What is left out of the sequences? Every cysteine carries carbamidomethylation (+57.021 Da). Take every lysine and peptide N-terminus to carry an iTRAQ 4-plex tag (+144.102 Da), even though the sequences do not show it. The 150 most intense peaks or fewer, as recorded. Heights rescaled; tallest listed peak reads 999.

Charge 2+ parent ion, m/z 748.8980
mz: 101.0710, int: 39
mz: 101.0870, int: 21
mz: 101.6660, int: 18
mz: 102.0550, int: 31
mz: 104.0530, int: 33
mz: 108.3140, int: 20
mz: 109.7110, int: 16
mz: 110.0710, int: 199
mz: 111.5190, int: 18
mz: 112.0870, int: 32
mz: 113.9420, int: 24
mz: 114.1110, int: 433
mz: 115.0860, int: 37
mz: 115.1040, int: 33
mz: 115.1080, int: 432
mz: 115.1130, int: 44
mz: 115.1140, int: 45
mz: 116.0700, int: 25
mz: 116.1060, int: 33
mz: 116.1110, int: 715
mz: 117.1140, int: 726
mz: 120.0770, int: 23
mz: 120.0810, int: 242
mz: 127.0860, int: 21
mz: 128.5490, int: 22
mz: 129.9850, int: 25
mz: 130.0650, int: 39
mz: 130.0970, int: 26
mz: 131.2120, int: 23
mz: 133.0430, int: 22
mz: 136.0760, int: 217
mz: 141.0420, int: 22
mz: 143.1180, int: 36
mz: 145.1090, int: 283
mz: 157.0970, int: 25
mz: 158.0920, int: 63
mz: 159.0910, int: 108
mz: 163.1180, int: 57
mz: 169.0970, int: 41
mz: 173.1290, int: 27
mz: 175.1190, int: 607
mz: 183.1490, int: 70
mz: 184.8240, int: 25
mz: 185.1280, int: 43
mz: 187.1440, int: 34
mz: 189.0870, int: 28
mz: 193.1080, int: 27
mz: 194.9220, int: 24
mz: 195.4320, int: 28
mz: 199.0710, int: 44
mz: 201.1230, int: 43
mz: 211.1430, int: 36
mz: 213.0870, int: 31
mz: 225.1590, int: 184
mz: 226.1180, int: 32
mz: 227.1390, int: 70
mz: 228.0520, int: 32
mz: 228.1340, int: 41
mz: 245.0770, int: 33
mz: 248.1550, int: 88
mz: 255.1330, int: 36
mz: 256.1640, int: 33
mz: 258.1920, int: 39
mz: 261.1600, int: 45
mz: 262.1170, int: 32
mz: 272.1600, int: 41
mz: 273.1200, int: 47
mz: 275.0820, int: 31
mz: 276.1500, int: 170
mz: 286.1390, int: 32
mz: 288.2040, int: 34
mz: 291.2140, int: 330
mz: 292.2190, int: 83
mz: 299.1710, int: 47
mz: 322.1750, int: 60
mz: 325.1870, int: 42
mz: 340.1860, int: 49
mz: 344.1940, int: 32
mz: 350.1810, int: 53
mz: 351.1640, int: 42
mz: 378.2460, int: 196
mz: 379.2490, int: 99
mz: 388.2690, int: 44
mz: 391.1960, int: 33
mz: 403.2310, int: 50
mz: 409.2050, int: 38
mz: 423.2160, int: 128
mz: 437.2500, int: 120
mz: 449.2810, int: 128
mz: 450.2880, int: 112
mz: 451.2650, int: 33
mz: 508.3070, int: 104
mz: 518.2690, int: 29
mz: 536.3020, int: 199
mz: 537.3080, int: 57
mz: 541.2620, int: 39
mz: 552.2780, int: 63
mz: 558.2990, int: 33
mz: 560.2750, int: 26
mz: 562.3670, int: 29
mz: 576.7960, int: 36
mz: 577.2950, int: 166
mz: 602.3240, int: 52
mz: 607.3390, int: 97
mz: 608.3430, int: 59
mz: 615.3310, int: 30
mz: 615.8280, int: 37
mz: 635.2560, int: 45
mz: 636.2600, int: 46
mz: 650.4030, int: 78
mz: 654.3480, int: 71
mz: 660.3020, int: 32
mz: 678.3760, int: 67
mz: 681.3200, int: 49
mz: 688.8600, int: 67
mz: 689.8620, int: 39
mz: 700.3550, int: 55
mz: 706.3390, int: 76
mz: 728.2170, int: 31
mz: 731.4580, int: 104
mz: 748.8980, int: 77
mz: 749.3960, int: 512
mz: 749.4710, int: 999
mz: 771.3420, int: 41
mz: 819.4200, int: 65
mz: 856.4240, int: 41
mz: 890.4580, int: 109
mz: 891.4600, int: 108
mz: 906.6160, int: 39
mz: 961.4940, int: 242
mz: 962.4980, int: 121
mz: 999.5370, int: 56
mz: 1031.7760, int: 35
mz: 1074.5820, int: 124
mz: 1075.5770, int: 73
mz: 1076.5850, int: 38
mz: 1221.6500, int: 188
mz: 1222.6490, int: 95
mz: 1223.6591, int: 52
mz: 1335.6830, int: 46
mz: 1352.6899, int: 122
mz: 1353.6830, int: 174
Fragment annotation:
m/z 175.1190: y1
m/z 403.2310: y3
m/z 577.2950: y5
m/z 706.3390: y6
m/z 819.4200: y7
m/z 890.4580: y8
m/z 961.4940: y9
m/z 1074.5820: y10
m/z 1221.6500: y11
m/z 276.1500: b1
m/z 423.2160: b2
m/z 536.3020: b3
m/z 607.3390: b4
m/z 678.3760: b5
m/z 158.0920: y1-NH3
m/z 273.1200: y2-NH3
m/z 602.3240: y11-H2O^2+
m/z 248.1550: a1
m/z 508.3070: a3
m/z 748.8980: precursor^2+
m/z 256.1640: int. LAA
m/z 102.0550: imm. E
m/z 104.0530: imm. M
m/z 112.0870: imm. R-NH3
m/z 120.0810: imm. F
m/z 145.1090: intact tag
m/z 114.1110: tag reporter
m/z 115.1040: tag reporter
m/z 115.1080: tag reporter
m/z 115.1130: tag reporter
m/z 115.1140: tag reporter
m/z 116.1060: tag reporter
m/z 116.1110: tag reporter
m/z 117.1140: tag reporter
m/z 537.3080: b3 M+1
m/z 608.3430: b4 M+1
m/z 891.4600: y8 M+1
m/z 962.4980: y9 M+1
m/z 1075.5770: y10 M+1
m/z 1076.5850: y10 M+2
m/z 1222.6490: y11 M+1
m/z 1223.6591: y11 M+2
Peptide: MFLAALESSLDR
Confidence: secure, 99%
Mods: only the fixed ones; Chemical formula: C63[13C]3H109N16[15N]O20S; Calculated mass: 1495.7826 Da; Mass error: -0.8 ppm; Cleavages seen: 9 of 11; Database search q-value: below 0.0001; Protein: Tripartite motif-containing protein 72 (Trim72, Q1XH17); Position in protein: 181-192; Neutral mass: 1495.781 Da; Order not shown by the fragments: L10-D11

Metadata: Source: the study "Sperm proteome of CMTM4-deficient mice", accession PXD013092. Source organism: Mus musculus. Recorded for this sample: material: sperm; itraq mix: Cmtm4 knockout and wild type. Cleavage enzyme: trypsin. Mass spectrometer: Q Exactive.